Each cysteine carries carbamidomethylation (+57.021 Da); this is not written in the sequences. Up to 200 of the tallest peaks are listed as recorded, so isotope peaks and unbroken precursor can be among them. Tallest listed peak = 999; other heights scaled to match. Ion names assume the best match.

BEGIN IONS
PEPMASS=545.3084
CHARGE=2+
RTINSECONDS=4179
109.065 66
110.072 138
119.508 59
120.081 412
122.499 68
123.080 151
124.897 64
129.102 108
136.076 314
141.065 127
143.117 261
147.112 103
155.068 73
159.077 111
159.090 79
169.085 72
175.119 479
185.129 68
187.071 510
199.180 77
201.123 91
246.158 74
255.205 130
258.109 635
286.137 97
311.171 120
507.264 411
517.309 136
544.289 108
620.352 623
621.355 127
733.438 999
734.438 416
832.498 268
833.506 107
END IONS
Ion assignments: 175.119 y1, 246.158 y2, 507.264 y4, 620.352 y5, 733.438 y6, 832.498 y7, 187.071 b2, 258.109 b3, 159.077 a2, 286.137 internal-DAV, 120.081 F immonium, 621.355 y5 13C, 734.438 y6 13C, 833.506 y7 13C
Match: ADAVLLNFAR [0.99]
Monoisotopic mass: 1088.5978 Da
Precursor mass error: +4.0 ppm
Intensity explained: 69%
Protein: phosphoglycerate dehydrogenase (PHATRDRAFT_45592, B7FY72)
Residues whose order the peaks leave open: A1-D2, N7-F8

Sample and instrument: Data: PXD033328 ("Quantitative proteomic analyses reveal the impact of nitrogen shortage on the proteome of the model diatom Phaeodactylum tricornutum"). Organism: Phaeodactylum tricornutum. Experimental condition: strain: Pt1 CCMP2561; material: cells; time: 7 days. Peptides were produced with trypsin as the protease. Which instrument and fragmentation? Q Exactive HF and HCD.